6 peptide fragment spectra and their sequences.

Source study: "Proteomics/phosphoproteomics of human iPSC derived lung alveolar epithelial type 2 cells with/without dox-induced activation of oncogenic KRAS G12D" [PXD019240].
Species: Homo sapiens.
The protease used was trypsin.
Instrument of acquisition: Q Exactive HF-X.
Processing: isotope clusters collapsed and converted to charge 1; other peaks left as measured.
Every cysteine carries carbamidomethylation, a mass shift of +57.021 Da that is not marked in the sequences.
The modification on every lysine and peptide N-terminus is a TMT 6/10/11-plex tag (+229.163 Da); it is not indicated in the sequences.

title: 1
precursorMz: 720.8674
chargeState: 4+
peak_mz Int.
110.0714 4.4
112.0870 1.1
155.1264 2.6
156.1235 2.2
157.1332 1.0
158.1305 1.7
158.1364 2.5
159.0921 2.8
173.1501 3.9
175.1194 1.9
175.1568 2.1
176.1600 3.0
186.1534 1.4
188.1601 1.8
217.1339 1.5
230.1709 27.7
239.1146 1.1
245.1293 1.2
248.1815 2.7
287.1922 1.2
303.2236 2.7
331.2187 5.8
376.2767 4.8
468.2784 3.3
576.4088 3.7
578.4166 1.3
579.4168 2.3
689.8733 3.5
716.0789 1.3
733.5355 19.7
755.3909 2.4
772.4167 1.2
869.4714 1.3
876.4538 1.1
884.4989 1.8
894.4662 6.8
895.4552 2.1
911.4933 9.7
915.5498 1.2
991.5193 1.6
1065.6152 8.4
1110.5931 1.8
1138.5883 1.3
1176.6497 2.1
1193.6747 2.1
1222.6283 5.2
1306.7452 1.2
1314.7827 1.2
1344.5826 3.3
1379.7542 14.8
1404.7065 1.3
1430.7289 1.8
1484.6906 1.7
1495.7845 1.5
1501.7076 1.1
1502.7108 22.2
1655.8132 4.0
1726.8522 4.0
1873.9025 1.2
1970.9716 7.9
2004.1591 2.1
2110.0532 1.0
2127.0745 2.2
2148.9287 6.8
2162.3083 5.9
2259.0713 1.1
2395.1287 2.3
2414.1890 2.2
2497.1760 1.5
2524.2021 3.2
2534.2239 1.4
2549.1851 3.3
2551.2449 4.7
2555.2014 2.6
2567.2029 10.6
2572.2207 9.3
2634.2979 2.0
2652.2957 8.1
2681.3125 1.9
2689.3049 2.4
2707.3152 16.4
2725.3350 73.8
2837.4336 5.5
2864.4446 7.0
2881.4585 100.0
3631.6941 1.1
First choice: THTGERPFACDWQGCDKK, 0.99
Mods: only the fixed ones; Theoretical neutral mass: 2879.4416 Da; Error: -0.4 ppm; Source protein: Krueppel-like factor 16 (KLF16, Q9BXK1); Stretches of unproven order: T3-E5, P7-D11, G14-D16
Annotated peaks: 110.0714 (immonium H); 112.0870 (immonium R-NH3); 159.0921 (immonium W); 230.1709 (tag ion); 303.2236 (a1); 331.2187 (b1); 376.2767 (y1); 468.2784 (b2); 733.5355 (y2); 755.3909 (b5); 894.4662 (b6-NH3); 911.4933 (b6); 991.5193 (b7-NH3); 1065.6152 (y5); 1138.5883 (b8-NH3); 1176.6497 (y6-NH3); 1193.6747 (y6); 1379.7542 (y7); 1484.6906 (b11-NH3); 1501.7076 (b11)

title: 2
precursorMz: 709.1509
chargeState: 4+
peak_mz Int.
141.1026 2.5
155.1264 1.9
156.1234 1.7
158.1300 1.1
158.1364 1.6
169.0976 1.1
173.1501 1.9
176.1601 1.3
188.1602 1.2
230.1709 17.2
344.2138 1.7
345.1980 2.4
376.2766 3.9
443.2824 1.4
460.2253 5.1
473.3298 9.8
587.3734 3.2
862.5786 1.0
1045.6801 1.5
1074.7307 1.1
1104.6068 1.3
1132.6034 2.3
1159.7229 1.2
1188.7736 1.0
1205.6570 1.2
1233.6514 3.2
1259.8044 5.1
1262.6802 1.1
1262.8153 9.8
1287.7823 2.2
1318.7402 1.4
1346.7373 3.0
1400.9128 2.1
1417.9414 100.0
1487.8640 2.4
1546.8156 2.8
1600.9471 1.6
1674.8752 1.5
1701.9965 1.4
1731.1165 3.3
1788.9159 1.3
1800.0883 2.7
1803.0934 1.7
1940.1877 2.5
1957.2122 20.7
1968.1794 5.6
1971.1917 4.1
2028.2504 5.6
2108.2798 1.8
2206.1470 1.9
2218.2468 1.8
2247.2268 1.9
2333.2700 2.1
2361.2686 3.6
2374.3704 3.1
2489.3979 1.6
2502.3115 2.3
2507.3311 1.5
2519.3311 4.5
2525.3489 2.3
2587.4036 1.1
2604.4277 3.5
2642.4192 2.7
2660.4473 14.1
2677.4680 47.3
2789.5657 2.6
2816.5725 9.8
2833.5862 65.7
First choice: DDSNNKTLAEQNTKNPK, 0.90
Mods: only the fixed ones; Theoretical neutral mass: 2832.5753 Da; Error: -0.3 ppm; Source protein: Zinc finger protein 638 (ZNF638, Q14966); Stretches of unproven order: S3-K6, A9-E10, T13-K14
Annotated peaks: 230.1709 (tag ion); 345.1980 (b1); 376.2766 (y1); 460.2253 (b2); 473.3298 (y2); 587.3734 (y3); 1045.6801 (y5); 1104.6068 (a6); 1132.6034 (b6); 1159.7229 (y6); 1205.6570 (a7); 1233.6514 (b7); 1287.7823 (y7); 1318.7402 (a8); 1346.7373 (b8); 1487.8640 (y9); 1546.8156 (b10); 1600.9471 (y10); 1674.8752 (b11); 1701.9965 (y11); 1788.9159 (b12); 2247.2268 (b14); 2333.2700 (a15); 2361.2686 (b15); 2374.3704 (y15); 2489.3979 (y16); 2833.5862 (precursor)

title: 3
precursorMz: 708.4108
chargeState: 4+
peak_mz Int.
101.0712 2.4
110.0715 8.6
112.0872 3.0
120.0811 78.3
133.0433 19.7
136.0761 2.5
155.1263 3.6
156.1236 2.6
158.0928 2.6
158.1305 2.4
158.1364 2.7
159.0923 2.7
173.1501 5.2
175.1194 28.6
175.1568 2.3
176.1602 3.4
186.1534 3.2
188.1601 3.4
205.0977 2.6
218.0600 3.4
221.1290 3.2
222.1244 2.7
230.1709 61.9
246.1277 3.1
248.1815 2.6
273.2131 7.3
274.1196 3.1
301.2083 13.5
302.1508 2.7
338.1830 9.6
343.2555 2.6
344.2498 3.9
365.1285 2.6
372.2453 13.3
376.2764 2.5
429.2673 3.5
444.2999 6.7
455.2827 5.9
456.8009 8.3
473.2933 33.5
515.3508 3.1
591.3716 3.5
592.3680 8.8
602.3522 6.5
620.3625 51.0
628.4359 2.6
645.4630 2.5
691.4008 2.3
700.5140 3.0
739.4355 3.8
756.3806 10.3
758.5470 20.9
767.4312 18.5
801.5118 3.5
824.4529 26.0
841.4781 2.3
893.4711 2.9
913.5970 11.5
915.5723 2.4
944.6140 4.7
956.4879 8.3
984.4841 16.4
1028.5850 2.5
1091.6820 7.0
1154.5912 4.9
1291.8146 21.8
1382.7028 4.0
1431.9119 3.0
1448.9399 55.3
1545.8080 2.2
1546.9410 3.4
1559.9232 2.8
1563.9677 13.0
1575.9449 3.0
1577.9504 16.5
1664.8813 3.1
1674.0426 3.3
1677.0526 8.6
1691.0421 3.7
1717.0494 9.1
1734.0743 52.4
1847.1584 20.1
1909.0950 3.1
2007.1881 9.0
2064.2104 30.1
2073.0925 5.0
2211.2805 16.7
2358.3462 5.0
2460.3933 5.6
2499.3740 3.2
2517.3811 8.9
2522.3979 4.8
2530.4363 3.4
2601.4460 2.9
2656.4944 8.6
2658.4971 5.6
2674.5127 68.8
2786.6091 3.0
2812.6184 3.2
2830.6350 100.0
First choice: AATFFGCIGIDKFGEILKR, 0.99
Mods: only the fixed ones; Theoretical neutral mass: 2829.6184 Da; Error: -1.5 ppm; Source protein: Adenosine kinase (ADK, P55263); Stretches of unproven order: L17-K18
Annotated peaks: 112.0872 (immonium R-NH3); 120.0811 (immonium F); 133.0433 (immonium C(cam)); 158.0928 (y1-NH3); 175.1194 (y1); 205.0977 (internal FG); 218.0600 (internal GC); 230.1709 (tag ion); 273.2131 (a1); 301.2083 (b1); 344.2498 (a2); 365.1285 (internal FGC); 372.2453 (b2); 444.2999 (y5(2+)); 455.2827 (b3-H2O); 473.2933 (b3); 515.3508 (y2-NH3); 592.3680 (a4); 602.3522 (b4-H2O); 620.3625 (b4); 628.4359 (y3-NH3); 645.4630 (y3); 691.4008 (internal KFGE); 739.4355 (a5); 758.5470 (y4); 767.4312 (b5); 824.4529 (b6); 915.5723 (y12-NH3(2+)); 944.6140 (y6); 956.4879 (a7); 984.4841 (b7); 1091.6820 (y7); 1154.5912 (b9); 1382.7028 (b11); 1431.9119 (y8-NH3); 1448.9399 (y8); 1546.9410 (y9-NH3); 1563.9677 (y9); 1677.0526 (y10); 1717.0494 (y11-NH3); 1734.0743 (y11); 1847.1584 (y12); 2007.1881 (y13); 2064.2104 (y14); 2073.0925 (b15); 2211.2805 (y15); 2358.3462 (y16); 2530.4363 (y18); 2830.6350 (precursor)

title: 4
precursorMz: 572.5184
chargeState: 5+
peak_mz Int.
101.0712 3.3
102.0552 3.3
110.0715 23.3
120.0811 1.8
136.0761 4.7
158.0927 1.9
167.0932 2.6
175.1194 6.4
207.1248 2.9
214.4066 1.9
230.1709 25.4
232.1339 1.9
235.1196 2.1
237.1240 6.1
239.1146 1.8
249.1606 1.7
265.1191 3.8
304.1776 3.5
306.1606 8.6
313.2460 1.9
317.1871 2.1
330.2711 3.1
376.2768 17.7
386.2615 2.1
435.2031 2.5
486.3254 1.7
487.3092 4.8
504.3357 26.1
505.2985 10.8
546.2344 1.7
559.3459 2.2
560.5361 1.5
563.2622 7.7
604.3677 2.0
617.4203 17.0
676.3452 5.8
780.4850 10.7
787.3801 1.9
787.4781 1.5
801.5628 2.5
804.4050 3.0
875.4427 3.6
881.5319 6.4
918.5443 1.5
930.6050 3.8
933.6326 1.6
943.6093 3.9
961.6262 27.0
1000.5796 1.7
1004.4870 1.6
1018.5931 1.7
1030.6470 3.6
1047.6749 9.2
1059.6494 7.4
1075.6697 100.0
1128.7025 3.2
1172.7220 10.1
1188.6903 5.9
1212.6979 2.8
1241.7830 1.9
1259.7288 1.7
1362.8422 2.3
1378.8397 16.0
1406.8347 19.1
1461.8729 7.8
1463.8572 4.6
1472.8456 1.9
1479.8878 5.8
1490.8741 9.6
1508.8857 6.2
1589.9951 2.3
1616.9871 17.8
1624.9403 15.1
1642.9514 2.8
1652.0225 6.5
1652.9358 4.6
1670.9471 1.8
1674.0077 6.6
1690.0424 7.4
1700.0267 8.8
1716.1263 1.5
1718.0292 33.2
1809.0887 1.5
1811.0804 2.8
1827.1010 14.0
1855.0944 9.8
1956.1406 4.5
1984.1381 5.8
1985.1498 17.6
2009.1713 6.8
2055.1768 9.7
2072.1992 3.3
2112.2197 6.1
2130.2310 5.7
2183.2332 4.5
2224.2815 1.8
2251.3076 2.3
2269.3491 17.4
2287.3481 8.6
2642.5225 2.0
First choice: KTLEEEAKTHEAQIQEMR, 0.99
Mods: only the fixed ones; Theoretical neutral mass: 2857.5576 Da; Error: -0.7 ppm; Source protein: Myosin-9 (MYH9, P35579); Stretches of unproven order: K1-L3
Annotated peaks: 101.0712 (immonium Q); 102.0552 (immonium E); 110.0715 (immonium H); 158.0927 (y1-NH3); 175.1194 (y1); 230.1709 (tag ion); 306.1606 (y2); 435.2031 (y3); 546.2344 (y4-NH3); 563.2622 (y4); 676.3452 (y5); 787.3801 (y6-NH3); 801.5628 (b3); 804.4050 (y6); 875.4427 (y7); 930.6050 (b4); 1004.4870 (y8); 1059.6494 (b5); 1188.6903 (b6); 1212.6979 (b15(2+)); 1259.7288 (b7); 1616.9871 (b8); 1690.0424 (a9); 1700.0267 (b9-H2O); 1718.0292 (b9); 1827.1010 (a10); 1855.0944 (b10); 1956.1406 (a11); 1984.1381 (b11); 2055.1768 (b12); 2183.2332 (b13)

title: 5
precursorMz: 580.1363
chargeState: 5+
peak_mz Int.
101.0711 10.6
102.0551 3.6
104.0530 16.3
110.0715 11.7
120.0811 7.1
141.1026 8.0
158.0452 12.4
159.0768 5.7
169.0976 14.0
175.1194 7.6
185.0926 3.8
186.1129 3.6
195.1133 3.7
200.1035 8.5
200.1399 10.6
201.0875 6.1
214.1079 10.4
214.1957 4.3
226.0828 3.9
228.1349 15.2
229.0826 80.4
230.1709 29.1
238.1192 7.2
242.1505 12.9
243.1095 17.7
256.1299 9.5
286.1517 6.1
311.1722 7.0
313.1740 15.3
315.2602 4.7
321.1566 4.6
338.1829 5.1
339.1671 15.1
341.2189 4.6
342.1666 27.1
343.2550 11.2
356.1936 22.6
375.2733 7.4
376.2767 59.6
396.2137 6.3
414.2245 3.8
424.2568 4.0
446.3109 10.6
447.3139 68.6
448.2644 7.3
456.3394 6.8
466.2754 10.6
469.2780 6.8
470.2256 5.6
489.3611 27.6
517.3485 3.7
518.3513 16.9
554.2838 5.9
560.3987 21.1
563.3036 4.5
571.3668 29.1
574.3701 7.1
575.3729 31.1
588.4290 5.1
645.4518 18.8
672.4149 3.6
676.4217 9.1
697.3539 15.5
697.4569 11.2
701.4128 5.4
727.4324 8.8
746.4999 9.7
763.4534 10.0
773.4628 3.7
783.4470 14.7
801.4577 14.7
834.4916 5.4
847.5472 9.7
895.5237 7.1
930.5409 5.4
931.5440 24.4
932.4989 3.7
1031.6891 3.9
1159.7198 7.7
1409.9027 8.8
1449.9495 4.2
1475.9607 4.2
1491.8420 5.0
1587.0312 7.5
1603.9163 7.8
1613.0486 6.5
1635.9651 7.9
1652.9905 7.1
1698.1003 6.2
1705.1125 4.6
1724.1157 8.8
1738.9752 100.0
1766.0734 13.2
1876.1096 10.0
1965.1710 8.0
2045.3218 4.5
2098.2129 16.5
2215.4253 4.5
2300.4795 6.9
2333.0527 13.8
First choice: IIDETMAQLQDLKNQHLAK, 0.99
Mods: only the fixed ones; Theoretical neutral mass: 2895.6460 Da; Error: -0.3 ppm; Source protein: Structural maintenance of chromosomes protein 1A (SMC1A, Q14683); Stretches of unproven order: E4-T5, A7-Q8, Q10-D11, L12-Q15
Annotated peaks: 101.0711 (immonium Q); 102.0551 (immonium E); 104.0530 (immonium M); 110.0715 (immonium H); 230.1709 (tag ion); 315.2602 (a1); 343.2550 (b1); 376.2767 (y1); 447.3139 (y2); 456.3394 (b2); 560.3987 (y3); 571.3668 (b3); 697.4569 (y4); 773.4628 (a5); 783.4470 (b5-H2O); 801.4577 (b5); 932.4989 (b6); 1409.9027 (y8); 1635.9651 (y10-NH3); 1652.9905 (y10); 1766.0734 (y11); 1876.1096 (y12-H2O); 1965.1710 (y13)

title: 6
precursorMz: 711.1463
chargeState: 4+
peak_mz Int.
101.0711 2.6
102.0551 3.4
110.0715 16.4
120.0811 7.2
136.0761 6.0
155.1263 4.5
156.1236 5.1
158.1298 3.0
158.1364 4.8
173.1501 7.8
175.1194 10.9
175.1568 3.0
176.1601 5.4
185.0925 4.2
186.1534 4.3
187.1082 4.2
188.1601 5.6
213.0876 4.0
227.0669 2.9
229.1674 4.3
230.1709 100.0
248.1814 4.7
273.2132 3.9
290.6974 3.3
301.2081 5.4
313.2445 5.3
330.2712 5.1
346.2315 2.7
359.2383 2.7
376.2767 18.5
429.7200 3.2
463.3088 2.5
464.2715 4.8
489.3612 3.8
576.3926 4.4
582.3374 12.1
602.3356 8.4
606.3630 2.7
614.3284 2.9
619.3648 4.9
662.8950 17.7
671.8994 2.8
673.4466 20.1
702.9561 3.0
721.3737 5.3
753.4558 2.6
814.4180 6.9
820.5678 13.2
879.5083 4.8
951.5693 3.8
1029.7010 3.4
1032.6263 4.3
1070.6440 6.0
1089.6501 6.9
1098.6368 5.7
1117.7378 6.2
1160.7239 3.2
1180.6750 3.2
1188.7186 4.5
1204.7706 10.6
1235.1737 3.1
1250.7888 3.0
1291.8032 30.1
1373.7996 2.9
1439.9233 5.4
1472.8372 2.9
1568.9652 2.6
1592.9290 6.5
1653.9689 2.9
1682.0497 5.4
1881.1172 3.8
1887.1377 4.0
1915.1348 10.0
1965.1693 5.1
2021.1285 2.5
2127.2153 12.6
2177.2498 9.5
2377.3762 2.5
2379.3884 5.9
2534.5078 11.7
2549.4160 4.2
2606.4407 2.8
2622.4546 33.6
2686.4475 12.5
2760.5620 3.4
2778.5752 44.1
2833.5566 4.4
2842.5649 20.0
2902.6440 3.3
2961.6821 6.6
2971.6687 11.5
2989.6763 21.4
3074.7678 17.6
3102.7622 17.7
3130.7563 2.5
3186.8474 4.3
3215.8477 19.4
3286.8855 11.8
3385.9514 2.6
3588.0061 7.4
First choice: SKGYGFITFSDSECAKK, 0.90
Mods: only the fixed ones; Theoretical neutral mass: 2840.5554 Da; Error: +0.2 ppm; Source protein: RNA-binding protein 39 (RBM39, Q14498); Stretches of unproven order: S1-G5, T8-D11, S12-K16
Annotated peaks: 102.0551 (immonium E); 120.0811 (immonium F); 136.0761 (immonium Y); 230.1709 (tag ion); 376.2767 (y1); 606.3630 (b7(2+)); 951.5693 (b5); 1070.6440 (a6); 1098.6368 (b6); 1180.6750 (y6)